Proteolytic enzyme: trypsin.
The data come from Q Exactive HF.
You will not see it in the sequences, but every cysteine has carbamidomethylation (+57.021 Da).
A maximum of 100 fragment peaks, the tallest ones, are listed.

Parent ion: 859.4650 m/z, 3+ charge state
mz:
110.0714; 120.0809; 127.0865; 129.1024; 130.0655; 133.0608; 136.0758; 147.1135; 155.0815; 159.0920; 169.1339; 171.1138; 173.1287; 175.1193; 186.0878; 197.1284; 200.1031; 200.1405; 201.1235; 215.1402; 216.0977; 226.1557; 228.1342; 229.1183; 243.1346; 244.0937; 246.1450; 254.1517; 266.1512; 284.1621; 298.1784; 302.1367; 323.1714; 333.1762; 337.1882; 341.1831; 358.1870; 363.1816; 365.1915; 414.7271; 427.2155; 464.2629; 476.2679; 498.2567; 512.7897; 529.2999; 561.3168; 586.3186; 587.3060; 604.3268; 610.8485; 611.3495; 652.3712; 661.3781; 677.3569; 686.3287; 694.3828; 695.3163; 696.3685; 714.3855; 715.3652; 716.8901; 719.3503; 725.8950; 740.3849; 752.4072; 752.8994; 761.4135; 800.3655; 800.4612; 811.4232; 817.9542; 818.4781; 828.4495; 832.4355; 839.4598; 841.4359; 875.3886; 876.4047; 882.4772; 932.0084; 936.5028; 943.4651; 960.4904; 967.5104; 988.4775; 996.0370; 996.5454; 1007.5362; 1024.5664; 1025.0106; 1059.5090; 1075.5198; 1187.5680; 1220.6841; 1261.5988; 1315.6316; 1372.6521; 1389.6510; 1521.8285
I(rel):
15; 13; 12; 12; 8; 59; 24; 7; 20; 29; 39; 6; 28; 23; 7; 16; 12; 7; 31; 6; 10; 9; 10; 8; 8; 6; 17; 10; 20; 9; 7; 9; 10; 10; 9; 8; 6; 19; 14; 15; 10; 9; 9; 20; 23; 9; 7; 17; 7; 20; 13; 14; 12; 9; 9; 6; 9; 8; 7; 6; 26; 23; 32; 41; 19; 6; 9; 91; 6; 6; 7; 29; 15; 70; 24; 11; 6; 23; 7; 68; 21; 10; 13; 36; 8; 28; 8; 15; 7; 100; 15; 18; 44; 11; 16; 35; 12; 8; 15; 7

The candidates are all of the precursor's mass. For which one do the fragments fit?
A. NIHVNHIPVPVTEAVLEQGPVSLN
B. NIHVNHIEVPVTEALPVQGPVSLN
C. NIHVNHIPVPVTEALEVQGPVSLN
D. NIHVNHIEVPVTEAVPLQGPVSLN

C: NIHVNHIPVPVTEALEVQGPVSLN. Counting the matched b and y ions gives 24 for A, 18 for B, 26 for C and 17 for D.

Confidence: high, 99%
What each peak is: 133.0608: y1 | 246.1450: y2 | 333.1762: y3 | 529.2999: y5 | 586.3186: y6 | 714.3855: y7 | 228.1342: b2 | 365.1915: b3 | 464.2629: b4 | 715.3652: b6 | 358.1870: b6²⁺ | 828.4495: b7 | 414.7271: b7²⁺ | 1024.5664: b9 | 512.7897: b9²⁺ | 561.3168: b10²⁺ | 1220.6841: b11 | 610.8485: b11²⁺ | 661.3781: b12²⁺ | 725.8950: b13²⁺ | 1521.8285: b14 | 761.4135: b14²⁺ | 817.9542: b15²⁺ | 882.4772: b16²⁺ | 932.0084: b17²⁺ | 996.0370: b18²⁺ | 229.1183: y2-NH3 | 696.3685: y7-H2O | 811.4232: b7-NH3 | 1007.5362: b9-NH3 | 652.3712: b12-H2O²⁺ | 716.8901: b13-H2O²⁺ | 752.4072: b14-H2O²⁺ | 752.8994: b14-NH3²⁺ | 200.1405: a2 | 127.0865: internal GP-CO | 155.0815: internal GP | 169.1339: internal PV-CO | 173.1287: internal VT-CO | 186.0878: internal QG | 197.1284: internal PV | 201.1235: internal VT | 215.1402: internal LE-CO | 243.1346: internal LE | 254.1517: internal GPV | 266.1512: internal PVS-H2O | 284.1621: internal PVS | 298.1784: internal PVT | 302.1367: internal TEA | 341.1831: internal GPVS | 498.2567: internal PVTEA | 110.0714: imm H | 611.3495: b11²⁺ isotope | 996.5454: b18²⁺ isotope